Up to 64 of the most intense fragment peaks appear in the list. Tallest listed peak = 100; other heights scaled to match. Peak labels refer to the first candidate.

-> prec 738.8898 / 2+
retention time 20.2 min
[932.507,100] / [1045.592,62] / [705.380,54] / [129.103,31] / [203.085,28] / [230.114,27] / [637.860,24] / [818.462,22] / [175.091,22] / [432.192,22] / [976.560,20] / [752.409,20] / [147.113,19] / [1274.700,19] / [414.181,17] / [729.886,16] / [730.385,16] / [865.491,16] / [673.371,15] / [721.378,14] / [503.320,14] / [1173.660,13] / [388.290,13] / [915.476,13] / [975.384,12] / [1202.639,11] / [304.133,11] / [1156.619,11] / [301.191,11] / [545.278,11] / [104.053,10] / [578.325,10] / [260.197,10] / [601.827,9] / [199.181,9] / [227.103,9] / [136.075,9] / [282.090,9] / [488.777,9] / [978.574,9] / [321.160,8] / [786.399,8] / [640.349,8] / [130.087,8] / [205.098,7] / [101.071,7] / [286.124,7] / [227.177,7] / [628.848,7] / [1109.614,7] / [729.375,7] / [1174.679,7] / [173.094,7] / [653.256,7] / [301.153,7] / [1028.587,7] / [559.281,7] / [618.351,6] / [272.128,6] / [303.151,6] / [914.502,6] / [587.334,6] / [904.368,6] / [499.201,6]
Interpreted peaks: 147.11 [y1 +K] | 260.20 [y2 +L] | 388.29 [y3 +K] | 503.32 [y4 +D] | 618.35 [y5 +D] | 705.38 [y6 +S] | 818.46 [y7 +I] | 932.51 [y8 +N] | 1045.59 [y9 +I] | 1173.66 [y10 +Q] | 587.33 [y10^2] | 1274.70 [y11 +T] | 637.86 [y11^2] | 673.37 [y12^2 +A] | 203.09 [b2 +MA] | 304.13 [b3 +T] | 432.19 [b4 +Q] | 545.28 [b5 +I] | 129.10 [y1-18] | 130.09 [y1-17] | 914.50 [y8-18] | 915.48 [y8-17] | 1156.62 [y10-17] | 578.33 [y10-18^2] | 628.85 [y11-18^2] | 286.12 [b3-18] | 414.18 [b4-18] | 175.09 [a2] | 729.89 [p-18^2] | 730.39 [p-17^2] | 173.09 [internal AT] | 230.11 [internal TQ] | 301.15 [internal ATQ] | 101.07 [imm(Q)] | 104.05 [imm(M)]
Peptide call: MATQINISDDKLK (firm, 99%)
Modifications: none
Calculated mass: 1475.7654 Da
Precursor error: -0.2 ppm
Share of listed intensity explained: 71%
Protein match: histidine kinase (MMP1303, Q6LXP6)
Taxon: Methanococcus maripaludis
Measured neutral mass: 1475.765 Da

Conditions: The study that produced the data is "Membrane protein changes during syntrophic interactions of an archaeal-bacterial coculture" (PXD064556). Organisms in this study: Nitratidesulfovibrio vulgaris str. Hildenborough and Methanococcus maripaludis S2. Sample details: treatment: monoculture; material: whole cells; medium: CCMA medium, anaerobic, 37 °C; time: stationary phase. The sample was digested using trypsin. These are HCD spectra acquired on Orbitrap Exploris 480.